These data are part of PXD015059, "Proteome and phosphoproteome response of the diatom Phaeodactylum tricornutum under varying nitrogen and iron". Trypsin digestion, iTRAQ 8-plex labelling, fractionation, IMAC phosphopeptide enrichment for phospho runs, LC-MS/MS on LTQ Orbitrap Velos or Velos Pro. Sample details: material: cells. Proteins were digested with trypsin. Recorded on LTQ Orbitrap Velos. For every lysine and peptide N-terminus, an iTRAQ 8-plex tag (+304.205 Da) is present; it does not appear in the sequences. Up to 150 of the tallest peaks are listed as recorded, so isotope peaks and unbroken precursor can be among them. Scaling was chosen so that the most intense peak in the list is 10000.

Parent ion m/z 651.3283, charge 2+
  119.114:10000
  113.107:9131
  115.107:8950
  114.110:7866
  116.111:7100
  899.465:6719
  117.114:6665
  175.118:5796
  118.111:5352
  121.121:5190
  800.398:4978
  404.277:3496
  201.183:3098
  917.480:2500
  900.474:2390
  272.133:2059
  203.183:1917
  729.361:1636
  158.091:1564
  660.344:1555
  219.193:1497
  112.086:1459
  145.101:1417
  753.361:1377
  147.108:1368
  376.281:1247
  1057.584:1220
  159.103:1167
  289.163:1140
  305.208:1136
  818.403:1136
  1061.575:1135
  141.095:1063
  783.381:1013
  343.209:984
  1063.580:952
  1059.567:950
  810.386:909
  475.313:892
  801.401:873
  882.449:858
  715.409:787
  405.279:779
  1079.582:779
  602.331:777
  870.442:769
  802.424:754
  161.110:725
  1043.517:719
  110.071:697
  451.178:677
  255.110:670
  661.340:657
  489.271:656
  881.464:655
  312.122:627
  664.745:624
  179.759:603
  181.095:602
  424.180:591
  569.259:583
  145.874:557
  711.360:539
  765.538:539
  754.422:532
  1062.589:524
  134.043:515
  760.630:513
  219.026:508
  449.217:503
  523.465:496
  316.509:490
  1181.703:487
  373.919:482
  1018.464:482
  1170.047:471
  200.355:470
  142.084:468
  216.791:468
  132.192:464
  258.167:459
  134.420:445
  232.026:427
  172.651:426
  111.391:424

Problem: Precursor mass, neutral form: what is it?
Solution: It is 1300.642 Da, since (m/z − 1.00728) × 2 gives that value.

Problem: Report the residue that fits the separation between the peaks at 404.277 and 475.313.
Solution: Subtraction gives 71.036, which matches the residue mass of alanine (A) (71.037).

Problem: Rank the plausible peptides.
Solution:
- VAS(ph)GNSLNR: 98%

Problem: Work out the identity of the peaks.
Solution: 112.086: R-NH3 immonium; 113.107: reporter; 114.110: reporter; 115.107: reporter; 116.111: reporter; 117.114: reporter; 118.111: reporter; 119.114: reporter; 121.121: reporter; 158.091: y1-NH3+; 175.118: y1+; 272.133: y2-NH3+; 289.163: y2+; 305.208: cleaved tag; 376.281: a1+; 404.277: b1+; 405.279: b1+ isotope; 475.313: b2+; 489.271: y4+; 602.331: parent-H3PO4++; 660.344: y6+; 715.409: b5-H3PO4+; 729.361: y7-H3PO4+; 800.398: y8-H3PO4+; 801.401: y8-H3PO4+ isotope; 802.424: b6-H3PO4+

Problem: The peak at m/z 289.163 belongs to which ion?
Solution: The peak at m/z 289.163 is y2+: the last 2 residues (NR), charge 1+.

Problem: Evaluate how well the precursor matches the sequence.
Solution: Computed m/z 651.3294, giving -1.8 ppm error.